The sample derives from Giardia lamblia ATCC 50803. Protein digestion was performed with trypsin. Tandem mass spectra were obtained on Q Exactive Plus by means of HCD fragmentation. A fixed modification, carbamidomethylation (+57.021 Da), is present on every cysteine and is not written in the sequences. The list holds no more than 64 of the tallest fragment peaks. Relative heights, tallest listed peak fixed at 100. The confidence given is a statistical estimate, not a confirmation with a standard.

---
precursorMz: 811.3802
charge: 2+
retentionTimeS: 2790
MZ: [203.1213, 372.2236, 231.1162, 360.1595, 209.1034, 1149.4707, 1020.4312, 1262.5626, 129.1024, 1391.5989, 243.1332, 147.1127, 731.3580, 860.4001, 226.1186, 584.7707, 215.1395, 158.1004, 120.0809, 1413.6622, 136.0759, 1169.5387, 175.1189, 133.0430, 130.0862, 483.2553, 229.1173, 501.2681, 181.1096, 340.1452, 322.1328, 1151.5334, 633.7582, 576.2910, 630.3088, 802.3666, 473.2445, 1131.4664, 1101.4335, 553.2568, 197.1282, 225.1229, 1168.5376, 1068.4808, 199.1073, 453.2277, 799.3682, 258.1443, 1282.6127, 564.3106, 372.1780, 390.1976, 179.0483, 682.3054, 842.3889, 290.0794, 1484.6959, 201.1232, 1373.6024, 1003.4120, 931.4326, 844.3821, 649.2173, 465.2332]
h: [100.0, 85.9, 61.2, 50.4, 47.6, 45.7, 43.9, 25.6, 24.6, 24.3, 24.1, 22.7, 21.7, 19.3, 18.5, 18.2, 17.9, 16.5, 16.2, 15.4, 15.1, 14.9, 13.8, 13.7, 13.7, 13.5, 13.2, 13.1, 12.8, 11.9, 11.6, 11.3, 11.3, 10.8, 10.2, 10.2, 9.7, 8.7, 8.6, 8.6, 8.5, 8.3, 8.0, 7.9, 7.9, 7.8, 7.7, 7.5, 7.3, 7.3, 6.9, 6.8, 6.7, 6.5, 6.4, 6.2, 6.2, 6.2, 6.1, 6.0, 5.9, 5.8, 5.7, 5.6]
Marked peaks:
mz,ion
147.1127,y1+
390.1976,y3+
553.2568,y4+
682.3054,y5+
1068.4808,y9+
1169.5387,y10+
1282.6127,y11+
1413.6622,y12+
1484.6959,y13+
209.1034,b2+
340.1452,b3+
453.2277,b4+
129.1024,y1-H2O+
130.0862,y1-NH3+
258.1443,y2-H2O+
1151.5334,y10-H2O+
322.1328,b3-H2O+
181.1096,a2+
802.3666,precursor-H2O++
136.0759,Y immonium
Best candidate: HAMLTGDTLEYNEK
P(correct): 99%
Alternatives: -
Modifications: none
Chemical formula: C69H108N18O25S
Error: +0.3 ppm
Share of listed intensity explained: 25%
Backbone bonds with an ion: 9 of 13
Protein match: HMG (High mobility group) box-containing protein (GL50803_003349, A8BDD1)
Location: 120-133
Observed mass: 1620.746 Da
Order taken from the database: G6-L9, N12-E13